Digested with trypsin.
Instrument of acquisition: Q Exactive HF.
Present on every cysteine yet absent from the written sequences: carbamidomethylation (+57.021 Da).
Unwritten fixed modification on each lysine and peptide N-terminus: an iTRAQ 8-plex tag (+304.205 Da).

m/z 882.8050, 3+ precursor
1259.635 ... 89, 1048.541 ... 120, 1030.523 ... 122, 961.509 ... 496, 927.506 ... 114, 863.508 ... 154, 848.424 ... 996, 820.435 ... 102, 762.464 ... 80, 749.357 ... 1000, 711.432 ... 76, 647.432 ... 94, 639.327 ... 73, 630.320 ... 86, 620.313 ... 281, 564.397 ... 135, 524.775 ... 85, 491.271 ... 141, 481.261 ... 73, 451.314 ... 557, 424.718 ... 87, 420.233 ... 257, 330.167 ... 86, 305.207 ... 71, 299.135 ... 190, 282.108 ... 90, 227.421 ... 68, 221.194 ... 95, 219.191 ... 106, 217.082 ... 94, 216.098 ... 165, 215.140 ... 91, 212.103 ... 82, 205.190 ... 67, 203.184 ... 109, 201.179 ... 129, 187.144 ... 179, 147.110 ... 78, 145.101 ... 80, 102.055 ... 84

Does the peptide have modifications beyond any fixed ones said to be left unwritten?
Yes - oxidation on M16.

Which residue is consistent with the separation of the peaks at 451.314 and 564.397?
Gap of 113.083 observed, consistent with residue mass 113.084 for leucine or isoleucine (L/I).

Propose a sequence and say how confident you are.
  DAEEVISQTIDTITDM(+15.99)IK - firm

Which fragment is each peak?
102.06 is immonium E, 187.14 is int(TI-CO), 215.14 is int(TI), 216.10 is int(SQ), 217.08 is int(DT), 420.23 is b1, 451.31 is y1, 491.27 is b2, 564.40 is y2, 620.31 is b3, 647.43 is y3-CH4SO, 711.43 is y3, 749.36 is b4, 762.46 is y4-CH4SO, 848.42 is b5, 863.51 is y5-CH4SO, 927.51 is y5, 961.51 is b6, 1030.52 is b7-H2O, 1048.54 is b7, 1259.64 is b9-H2O

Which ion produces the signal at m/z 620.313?
Peak at m/z 620.313, assigned b3: the first 3 residues (DAE), charge 1+.